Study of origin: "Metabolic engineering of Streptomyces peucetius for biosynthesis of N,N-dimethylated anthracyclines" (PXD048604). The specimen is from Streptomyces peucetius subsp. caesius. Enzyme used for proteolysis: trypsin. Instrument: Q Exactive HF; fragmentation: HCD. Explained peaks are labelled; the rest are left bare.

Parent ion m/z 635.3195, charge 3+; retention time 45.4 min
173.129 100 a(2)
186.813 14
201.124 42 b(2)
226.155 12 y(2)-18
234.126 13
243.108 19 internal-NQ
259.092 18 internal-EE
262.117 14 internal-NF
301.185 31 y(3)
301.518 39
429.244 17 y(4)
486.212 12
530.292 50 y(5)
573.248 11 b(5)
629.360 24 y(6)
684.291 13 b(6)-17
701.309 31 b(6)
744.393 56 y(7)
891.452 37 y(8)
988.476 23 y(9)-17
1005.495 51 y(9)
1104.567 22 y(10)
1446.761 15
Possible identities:
- SLEENQVVNFDVTQGPK, probability 0.99
Mods: none | Monoisotopic mass: 1902.9323 Da | Mass error: +2.3 ppm | Matched intensity: 86% | Protein match: Cold-shock protein (OGH68_21120, A0ABY6ICN0) | Location: 41-57 | Species: Streptomyces peucetius | Precursor neutral mass: 1902.937 Da